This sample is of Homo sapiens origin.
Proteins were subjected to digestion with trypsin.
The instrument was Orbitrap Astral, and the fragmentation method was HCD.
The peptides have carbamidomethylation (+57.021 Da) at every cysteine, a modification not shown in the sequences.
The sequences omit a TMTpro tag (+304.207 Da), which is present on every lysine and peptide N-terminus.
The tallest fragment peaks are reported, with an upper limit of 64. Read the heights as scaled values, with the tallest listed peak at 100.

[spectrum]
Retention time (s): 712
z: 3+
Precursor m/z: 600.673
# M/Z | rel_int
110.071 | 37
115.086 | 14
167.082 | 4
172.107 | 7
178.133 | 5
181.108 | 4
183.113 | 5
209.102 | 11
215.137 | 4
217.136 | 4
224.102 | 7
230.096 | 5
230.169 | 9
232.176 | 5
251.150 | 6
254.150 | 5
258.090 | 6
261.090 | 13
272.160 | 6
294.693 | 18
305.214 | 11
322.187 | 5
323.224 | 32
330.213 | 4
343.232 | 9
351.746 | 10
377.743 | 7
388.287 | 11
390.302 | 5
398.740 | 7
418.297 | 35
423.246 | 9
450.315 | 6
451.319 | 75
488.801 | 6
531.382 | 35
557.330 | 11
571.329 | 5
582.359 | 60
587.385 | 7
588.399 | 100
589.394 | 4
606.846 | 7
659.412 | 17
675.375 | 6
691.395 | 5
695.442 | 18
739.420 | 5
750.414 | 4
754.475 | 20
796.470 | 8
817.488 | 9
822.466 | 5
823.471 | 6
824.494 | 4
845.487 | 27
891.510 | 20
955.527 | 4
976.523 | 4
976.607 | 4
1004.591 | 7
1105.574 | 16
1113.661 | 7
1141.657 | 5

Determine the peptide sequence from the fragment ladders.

Taking the precursor at m/z 600.673 with its charge of 3+, we get a neutral mass of 1798.997 Da.

The y series is read from the C-terminus and starts from water plus a proton (19.018):
y1 451.319: +432.301 = K(+304.21)
y2 582.359: +131.040 = M
y3 695.442: +113.083 = L/I
y4 824.494: +129.052 = E
y5 955.527: +131.033 = M
The whole peptide (MH+) lies 844.48 above the last y ion, matching a gap (residues unknown)

From a start of one proton (1.007), the b ions read from the N-terminal end:
b1 418.297: +417.290 = L/I with the terminal +304.21
b2 531.382: +113.085 = L/I
b3 588.399: +57.017 = G
b5 845.487: +257.088 = a gap that may be C(+57.02) + P, or E + Q (this step gives no order)
b6 976.523: +131.036 = M
b7 1105.574: +129.051 = E
Spacing between the final b ion and MH+ minus water: 676.42 = a gap (residues unknown)

Putting the steps together: LLG<257.088>MELMK. This is not a full sequence. Leu and Ile weigh the same, so both are written L.

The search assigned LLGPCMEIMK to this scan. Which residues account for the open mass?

PC(cam) weighs 257.083, for the gap of 257.088.
Calculated mass 1799.000 Da; observed 1798.997 Da.

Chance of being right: 0.99
Fragment assignments:
- y1, 451.319
- y2, 582.359
- y3, 695.442
- y4, 824.494
- y5, 955.527
- b1, 418.297
- b2, 531.382
- b3, 588.399
- b5, 845.487
- b6, 976.523
- b7, 1105.574
- a1, 390.302
- a5, 817.488
- PC-CO internal, 230.096
- PC internal, 258.090
- ME internal, 261.090
- tag ion, 305.214